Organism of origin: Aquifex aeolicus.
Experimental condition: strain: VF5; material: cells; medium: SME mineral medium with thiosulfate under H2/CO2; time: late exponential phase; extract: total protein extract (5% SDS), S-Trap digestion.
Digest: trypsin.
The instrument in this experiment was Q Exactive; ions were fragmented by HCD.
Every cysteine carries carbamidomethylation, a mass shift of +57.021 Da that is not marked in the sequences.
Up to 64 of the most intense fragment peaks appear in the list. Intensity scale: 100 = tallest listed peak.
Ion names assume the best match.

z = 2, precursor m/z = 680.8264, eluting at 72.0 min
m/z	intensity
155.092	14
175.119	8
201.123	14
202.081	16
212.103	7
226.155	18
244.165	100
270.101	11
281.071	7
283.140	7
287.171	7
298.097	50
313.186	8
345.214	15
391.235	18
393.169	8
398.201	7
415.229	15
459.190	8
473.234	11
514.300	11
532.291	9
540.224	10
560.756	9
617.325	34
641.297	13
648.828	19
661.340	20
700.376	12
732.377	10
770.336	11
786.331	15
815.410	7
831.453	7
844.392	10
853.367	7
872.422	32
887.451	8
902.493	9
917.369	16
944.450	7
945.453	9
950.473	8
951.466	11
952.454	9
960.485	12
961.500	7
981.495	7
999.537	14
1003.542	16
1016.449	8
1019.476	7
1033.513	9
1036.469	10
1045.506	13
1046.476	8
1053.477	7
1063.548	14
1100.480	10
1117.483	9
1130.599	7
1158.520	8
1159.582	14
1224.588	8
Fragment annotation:
244.165 y2
298.097 b2
648.828 p-CH4SO++
226.155 y2-H2O
917.369 b7
345.214 y3
1063.548 y9
1159.582 y10-CH4SO
270.101 a2
770.336 b6
540.224 b4
1117.483 b9
1016.449 b8
459.190 b7++
393.169 b3-H2O
950.473 y8
853.367 b7-CH4SO
Best hit: HCIEMVM(ox)VTPK 0.55; alternatively HCIEM(ox)VMVTPK 0.40
Species: Aquifex aeolicus
Precursor neutral mass: 1359.638 Da